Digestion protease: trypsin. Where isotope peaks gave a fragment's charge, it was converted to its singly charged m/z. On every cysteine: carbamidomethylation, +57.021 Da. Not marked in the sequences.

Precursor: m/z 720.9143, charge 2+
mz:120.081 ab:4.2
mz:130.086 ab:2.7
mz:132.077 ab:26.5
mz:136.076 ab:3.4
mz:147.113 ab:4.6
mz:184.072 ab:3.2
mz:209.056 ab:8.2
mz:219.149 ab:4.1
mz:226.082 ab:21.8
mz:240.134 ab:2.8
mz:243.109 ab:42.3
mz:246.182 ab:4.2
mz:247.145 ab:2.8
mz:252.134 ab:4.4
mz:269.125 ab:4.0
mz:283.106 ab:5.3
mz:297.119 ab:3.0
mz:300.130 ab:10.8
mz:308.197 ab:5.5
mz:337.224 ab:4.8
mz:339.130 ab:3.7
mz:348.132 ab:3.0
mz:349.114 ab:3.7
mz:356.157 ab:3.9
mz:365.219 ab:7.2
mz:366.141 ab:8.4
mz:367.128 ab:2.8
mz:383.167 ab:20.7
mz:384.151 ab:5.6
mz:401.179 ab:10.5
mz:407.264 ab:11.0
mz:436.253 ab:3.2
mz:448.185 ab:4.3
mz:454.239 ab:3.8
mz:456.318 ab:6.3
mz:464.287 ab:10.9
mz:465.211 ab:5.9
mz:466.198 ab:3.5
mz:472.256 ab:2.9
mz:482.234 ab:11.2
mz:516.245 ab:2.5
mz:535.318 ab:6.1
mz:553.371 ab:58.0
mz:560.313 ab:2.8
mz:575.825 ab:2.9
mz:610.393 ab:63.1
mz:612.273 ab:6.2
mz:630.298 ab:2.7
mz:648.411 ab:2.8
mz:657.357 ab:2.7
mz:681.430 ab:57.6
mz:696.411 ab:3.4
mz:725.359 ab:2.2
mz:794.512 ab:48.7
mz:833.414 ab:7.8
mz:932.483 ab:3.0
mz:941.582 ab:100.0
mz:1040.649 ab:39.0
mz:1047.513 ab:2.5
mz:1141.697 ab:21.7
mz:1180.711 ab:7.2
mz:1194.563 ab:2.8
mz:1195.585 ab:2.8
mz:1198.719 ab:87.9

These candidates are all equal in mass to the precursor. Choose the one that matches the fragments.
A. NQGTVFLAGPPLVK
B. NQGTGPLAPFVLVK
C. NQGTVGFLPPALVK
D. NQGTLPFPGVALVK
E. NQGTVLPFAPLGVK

NQGTVFLAGPPLVK (A). The b and y ions that match come to 14 for A, 8 for B, 9 for C, 9 for D and 9 for E.

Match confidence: 99%
Identified fragments: y9 = 941.58; y12 = 1198.72; y6 = 610.39; y5 = 553.37; y7 = 681.43; y8 = 794.51; b2 = 243.11; y10 = 1040.65; b2-NH3 = 226.08; y11 = 1141.70; b4-H2O = 383.17; b5-H2O = 482.23; internal PPLV = 407.26; b3 = 300.13; b4 = 401.18; internal GPPL = 365.22; y12-H2O = 1180.71; y4 = 456.32; b4-NH3 = 384.15; internal PPL = 308.20; b3-NH3 = 283.11; y1 = 147.11; internal GPP = 252.13; imm. F = 120.08; y2 = 246.18; internal VF-CO = 219.15; internal VF = 247.15; y1-NH3 = 130.09